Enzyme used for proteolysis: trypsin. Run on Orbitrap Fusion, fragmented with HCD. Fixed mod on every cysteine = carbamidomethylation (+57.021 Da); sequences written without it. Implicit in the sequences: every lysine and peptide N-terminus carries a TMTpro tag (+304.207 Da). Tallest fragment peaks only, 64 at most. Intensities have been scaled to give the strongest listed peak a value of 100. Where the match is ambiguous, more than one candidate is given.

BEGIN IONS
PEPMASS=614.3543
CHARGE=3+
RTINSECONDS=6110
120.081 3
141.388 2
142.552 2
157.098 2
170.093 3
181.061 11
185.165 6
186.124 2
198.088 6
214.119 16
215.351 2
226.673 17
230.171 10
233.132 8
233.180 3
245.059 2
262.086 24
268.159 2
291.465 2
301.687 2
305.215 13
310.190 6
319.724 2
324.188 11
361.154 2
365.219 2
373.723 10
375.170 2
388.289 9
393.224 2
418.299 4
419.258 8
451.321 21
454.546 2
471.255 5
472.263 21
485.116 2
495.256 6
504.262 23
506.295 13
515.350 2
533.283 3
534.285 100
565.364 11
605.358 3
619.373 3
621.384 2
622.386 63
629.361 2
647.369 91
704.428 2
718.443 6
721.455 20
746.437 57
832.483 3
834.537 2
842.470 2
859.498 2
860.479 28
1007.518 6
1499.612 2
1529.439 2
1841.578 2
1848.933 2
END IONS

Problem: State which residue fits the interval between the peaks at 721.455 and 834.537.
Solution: The gap comes to 113.082. The residue that fits is leucine or isoleucine (L/I), residue mass 113.084.

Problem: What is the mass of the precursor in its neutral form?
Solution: Neutral mass = 3 × (m/z − 1.00728) = 1840.041 Da.

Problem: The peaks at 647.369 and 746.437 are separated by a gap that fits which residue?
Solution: The observed gap, 99.068, agrees with the residue mass of valine (V), 99.068.

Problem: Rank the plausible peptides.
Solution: NDIVNM[Oxidation]LVGNK, 0.99

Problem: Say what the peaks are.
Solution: y1 = 451.32 | y2 = 565.36 | y3 = 622.39 | y4 = 721.46 | y5 = 834.54 | b1 = 419.26 | b2 = 534.29 | b3 = 647.37 | b4 = 746.44 | b5 = 860.48 | b6 = 1007.52 | y3-NH3 = 605.36 | y4-NH3 = 704.43 | b3-H2O = 629.36 | b5-H2O = 842.47 | a2 = 506.30 | a3 = 619.37 | a4 = 718.44 | a5 = 832.48 | int VG = 157.10 | int VN-CO = 186.12 | int VN = 214.12 | int NM[Oxidation] = 262.09 | int VNM[Oxidation] = 361.15 | int NM[Oxidation]L = 375.17 | intact tag = 305.22

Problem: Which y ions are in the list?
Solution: y1, y2, y3, y4 and y5.